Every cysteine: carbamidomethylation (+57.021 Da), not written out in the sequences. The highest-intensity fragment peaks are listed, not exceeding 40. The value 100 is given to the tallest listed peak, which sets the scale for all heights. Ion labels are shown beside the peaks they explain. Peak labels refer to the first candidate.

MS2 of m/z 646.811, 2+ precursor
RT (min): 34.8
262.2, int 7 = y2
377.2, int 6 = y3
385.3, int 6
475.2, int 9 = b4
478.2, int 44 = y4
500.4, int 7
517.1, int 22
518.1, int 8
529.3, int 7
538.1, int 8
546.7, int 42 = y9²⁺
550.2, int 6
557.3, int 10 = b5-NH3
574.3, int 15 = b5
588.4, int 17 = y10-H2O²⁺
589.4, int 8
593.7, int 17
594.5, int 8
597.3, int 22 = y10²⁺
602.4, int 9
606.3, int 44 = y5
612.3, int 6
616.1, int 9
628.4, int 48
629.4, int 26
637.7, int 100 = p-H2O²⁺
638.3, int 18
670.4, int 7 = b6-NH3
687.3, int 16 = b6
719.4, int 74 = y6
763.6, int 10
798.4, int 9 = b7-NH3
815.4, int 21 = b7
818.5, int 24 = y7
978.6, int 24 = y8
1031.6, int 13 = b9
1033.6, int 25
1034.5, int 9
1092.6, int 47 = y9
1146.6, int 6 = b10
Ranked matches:
  VTNCVLQTDDK (high, 99%)
Modified residues: only the fixed ones; Matched intensity: 69%; Cleavages seen: 10 of 10; Source protein: Uncharacterized Nudix hydrolase YvcI (yvcI, O06972); Protein positions: 7-17; Taxon: Bacillus subtilis; Observed mass: 1291.607 Da; Residues the ladder does not order: none

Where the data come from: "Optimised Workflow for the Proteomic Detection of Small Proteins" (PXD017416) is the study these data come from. Taxon: Bacillus subtilis subsp. subtilis str. 168. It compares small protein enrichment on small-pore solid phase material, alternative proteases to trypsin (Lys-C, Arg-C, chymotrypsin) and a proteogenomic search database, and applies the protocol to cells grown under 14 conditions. Recorded for this sample: strain: 168 trp+; material: cells; extract: trypsin digest; method: LTQ Orbitrap Elite, CID. Enzyme: trypsin. Fragmented using CID. Fragment tolerance: 0.5 m/z.